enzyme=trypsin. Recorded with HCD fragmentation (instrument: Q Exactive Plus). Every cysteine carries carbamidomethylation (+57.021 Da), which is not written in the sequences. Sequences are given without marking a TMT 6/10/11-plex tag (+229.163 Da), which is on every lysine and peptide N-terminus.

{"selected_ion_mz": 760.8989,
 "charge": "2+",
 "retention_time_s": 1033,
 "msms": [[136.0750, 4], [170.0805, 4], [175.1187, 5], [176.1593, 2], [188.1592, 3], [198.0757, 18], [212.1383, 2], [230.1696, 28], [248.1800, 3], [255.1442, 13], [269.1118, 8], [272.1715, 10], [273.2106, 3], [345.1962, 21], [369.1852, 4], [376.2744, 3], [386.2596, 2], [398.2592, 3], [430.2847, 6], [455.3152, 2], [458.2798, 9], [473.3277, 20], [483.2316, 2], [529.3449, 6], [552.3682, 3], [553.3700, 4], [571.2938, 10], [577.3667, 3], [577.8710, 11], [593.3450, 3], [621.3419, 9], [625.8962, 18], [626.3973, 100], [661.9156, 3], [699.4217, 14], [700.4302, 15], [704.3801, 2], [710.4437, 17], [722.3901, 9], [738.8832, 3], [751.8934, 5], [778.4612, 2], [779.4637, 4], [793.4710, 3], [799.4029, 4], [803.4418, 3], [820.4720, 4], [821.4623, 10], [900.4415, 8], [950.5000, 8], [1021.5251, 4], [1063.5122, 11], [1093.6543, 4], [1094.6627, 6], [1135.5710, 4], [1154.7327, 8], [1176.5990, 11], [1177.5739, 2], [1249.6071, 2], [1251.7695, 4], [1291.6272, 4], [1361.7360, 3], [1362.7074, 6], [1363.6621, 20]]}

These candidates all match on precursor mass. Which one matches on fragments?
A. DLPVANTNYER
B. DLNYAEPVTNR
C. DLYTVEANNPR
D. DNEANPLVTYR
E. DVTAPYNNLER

C, peptide DLYTVEANNPR.

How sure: 0.99
Identified fragments:
- 136.08: Y immonium
- 175.12: y1
- 230.17: tag ion
- 255.14: y2-17
- 272.17: y2
- 345.20: b1
- 369.19: y3-17
- 430.28: a2
- 458.28: b2
- 483.23: y4-17
- 571.29: y5
- 593.35: a3
- 621.34: b3
- 704.38: b4-18
- 722.39: b4
- 751.89: precursor-18(2+)
- 799.40: y7
- 803.44: b5-18
- 821.46: b5
- 900.44: y8
- 950.50: b6
- 1021.53: b7
- 1063.51: y9
- 1135.57: b8
- 1176.60: y10